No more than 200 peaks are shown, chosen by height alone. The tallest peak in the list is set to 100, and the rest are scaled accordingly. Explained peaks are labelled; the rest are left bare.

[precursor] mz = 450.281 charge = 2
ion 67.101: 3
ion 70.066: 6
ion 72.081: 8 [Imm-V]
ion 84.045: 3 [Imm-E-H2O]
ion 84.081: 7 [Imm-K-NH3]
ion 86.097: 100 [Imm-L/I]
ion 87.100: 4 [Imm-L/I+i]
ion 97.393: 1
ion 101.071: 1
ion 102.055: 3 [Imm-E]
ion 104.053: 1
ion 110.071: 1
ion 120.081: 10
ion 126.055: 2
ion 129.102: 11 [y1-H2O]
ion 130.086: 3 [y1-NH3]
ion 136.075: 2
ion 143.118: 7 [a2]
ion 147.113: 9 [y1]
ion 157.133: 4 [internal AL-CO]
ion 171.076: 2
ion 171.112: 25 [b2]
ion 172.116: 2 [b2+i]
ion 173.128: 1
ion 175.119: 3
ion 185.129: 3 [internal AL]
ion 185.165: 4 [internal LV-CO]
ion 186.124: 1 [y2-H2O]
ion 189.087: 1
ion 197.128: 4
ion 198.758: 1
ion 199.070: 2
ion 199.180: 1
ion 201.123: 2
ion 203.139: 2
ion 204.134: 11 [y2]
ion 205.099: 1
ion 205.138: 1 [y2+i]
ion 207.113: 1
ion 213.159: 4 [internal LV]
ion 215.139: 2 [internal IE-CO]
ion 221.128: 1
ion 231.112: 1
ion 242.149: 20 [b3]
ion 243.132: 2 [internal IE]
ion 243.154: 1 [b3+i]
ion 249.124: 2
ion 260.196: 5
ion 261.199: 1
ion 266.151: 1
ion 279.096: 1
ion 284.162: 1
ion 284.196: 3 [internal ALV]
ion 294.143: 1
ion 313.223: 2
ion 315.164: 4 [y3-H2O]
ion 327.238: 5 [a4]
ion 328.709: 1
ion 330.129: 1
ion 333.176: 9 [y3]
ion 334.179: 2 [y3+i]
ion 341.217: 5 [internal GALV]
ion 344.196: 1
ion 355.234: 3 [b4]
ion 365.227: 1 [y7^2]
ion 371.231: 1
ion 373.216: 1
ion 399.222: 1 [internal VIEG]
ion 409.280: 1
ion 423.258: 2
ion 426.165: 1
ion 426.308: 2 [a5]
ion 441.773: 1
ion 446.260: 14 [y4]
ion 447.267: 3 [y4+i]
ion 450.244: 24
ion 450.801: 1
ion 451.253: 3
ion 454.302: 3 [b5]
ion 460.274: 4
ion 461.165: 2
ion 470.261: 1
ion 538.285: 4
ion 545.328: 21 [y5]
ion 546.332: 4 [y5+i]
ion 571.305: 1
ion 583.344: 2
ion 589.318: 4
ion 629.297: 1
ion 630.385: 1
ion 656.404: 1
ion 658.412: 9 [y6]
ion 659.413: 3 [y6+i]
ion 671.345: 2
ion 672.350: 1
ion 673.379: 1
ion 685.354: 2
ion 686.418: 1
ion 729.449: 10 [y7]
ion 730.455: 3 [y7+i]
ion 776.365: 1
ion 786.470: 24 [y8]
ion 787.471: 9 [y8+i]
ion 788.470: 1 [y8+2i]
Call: LGALVIEGK
Confidence in the match: high, 99%
Modified residues: none
Chemical formula: C41H74N10O12
Calculated monoisotopic mass: 898.5488 Da
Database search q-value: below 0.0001
Protein match: PurE domain-containing protein (NEZAVI_LOCUS10865, A0A9P0HHB8)
Residues: 10-18
Observed mass: 898.547 Da

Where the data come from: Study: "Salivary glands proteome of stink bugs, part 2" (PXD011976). Species of origin: Nezara viridula. Sample conditions: material: salivary glands; sex and stage: mature female; extract: soluble protein extract, trypsin digest. Proteins were subjected to digestion with trypsin. Acquired on Q Exactive Plus.